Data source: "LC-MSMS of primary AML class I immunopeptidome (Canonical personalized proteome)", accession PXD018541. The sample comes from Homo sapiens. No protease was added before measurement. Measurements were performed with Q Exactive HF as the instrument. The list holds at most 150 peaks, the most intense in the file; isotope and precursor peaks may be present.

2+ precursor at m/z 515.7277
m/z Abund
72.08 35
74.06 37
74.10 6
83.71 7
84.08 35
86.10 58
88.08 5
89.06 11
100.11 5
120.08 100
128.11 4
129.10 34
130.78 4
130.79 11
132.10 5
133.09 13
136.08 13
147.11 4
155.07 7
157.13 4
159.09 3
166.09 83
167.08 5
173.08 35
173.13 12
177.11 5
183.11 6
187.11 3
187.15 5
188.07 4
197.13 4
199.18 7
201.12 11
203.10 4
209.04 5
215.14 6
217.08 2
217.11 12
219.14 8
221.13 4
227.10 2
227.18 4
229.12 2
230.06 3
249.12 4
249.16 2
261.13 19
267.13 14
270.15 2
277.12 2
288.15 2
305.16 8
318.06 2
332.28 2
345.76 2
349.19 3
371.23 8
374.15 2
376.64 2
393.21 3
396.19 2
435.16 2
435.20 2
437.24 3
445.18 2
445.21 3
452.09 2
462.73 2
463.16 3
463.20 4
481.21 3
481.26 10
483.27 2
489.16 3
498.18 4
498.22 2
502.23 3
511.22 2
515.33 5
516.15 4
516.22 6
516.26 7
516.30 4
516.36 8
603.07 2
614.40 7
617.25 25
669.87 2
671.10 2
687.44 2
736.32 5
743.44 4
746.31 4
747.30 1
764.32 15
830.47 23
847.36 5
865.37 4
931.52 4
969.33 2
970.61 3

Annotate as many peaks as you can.
y1 +F	166.09
y2 +T	267.13
b4	445.21
b5 +G	502.23
b6 +D	617.25
b7 +F	764.32
b8 +T	865.37
y2-H2O	249.12
y3-H2O	396.19
y4-H2O	511.22
b7-H2O	746.31
b7-NH3++	374.15
b8-H2O	847.36
a7	736.32
Imm-T	74.06
Imm-K-NH3	84.08
Imm-F	120.08
b7-H2O iso1	747.30

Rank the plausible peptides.
KSNDGDFTF - 99%

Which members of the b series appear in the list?
b4, b5, b6, b7 and b8.